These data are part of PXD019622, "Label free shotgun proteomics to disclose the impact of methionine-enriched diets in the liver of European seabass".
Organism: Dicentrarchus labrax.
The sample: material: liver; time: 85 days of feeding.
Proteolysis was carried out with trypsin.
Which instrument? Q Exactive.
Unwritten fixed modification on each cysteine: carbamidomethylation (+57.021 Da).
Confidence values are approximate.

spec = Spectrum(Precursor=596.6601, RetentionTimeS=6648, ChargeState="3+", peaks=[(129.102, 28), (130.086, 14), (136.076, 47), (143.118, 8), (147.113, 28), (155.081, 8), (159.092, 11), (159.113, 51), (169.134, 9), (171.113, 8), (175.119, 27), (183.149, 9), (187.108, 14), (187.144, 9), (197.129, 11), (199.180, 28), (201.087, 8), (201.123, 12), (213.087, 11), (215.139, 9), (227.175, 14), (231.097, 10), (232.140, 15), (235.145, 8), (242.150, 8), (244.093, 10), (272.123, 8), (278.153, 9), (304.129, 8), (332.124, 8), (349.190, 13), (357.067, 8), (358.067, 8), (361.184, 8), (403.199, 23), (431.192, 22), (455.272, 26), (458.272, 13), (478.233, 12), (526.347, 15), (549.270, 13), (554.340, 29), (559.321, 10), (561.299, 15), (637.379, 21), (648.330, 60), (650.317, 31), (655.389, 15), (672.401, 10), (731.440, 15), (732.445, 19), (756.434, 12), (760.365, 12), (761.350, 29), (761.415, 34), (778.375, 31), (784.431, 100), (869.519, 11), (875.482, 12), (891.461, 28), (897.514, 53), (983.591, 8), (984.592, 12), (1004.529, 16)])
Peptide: RVAGAVTELIQTAEAMK
Match confidence: confident, 99%
Also possible: -
Elemental formula: C76H134N22O25S
Precursor error: -1.5 ppm
Protein: Talin 2a (tln2a, A0A8C4IQ23)
Location: 2296-2312
Taxon: Dicentrarchus labrax
What each peak is: 147.113 -> y1; 278.153 -> y2; 349.190 -> y3; 478.233 -> y4; 549.270 -> y5; 650.317 -> y6; 778.375 -> y7; 891.461 -> y8; 455.272 -> b5; 554.340 -> b6; 655.389 -> b7; 784.431 -> b8; 897.514 -> b9; 129.102 -> y1-H2O; 130.086 -> y1-NH3; 760.365 -> y7-H2O; 761.350 -> y7-NH3; 637.379 -> b7-H2O; 526.347 -> a6; 756.434 -> a8; 869.519 -> a9; 143.118 -> int. VA-CO; 171.113 -> int. VA; 199.180 -> int. LI-CO; 201.087 -> int. AE; 201.123 -> int. VT; 213.087 -> int. TE-H2O; 227.175 -> int. LI; 231.097 -> int. TE; 242.150 -> int. IQ; 272.123 -> int. AEA